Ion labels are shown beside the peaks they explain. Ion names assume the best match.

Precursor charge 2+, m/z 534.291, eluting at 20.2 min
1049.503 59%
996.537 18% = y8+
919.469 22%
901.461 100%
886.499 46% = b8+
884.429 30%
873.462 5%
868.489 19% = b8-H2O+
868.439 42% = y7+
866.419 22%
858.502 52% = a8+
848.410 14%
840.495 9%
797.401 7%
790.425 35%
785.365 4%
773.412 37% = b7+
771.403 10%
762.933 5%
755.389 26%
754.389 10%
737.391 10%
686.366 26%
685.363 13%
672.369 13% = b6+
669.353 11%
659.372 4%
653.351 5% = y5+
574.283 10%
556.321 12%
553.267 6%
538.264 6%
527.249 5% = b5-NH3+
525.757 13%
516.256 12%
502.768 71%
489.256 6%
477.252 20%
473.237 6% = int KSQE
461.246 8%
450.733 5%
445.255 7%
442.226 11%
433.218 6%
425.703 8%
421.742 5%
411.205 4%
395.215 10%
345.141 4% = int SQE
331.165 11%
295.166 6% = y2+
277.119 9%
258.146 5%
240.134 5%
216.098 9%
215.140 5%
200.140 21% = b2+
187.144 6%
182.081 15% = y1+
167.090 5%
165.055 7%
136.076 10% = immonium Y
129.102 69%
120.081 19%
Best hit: AKSQEKTIY (confidence 0.99)
Modifications: none
Formula: C47H78N12O16
Calculated monoisotopic mass: 1066.5659 Da
Explained intensity: 27%
Cleavages seen: 6 of 8
Species: Homo sapiens
Measured neutral mass: 1066.567 Da
Order taken from the database: S3-Q4, E5-K6

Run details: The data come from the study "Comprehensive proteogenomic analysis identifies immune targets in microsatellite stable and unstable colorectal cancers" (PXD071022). The sample originates from Homo sapiens. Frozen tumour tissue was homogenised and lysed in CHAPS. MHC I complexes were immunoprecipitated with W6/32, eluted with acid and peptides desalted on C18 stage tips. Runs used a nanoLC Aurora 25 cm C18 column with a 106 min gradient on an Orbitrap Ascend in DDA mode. Experimental condition: material: primary tumor tissue (colon); clinical group: colorectal adenocarcinoma; extract: HLA class I peptides (W6/32 immunoprecipitation). Digestion protocol: none (no protease). The data come from Orbitrap Ascend.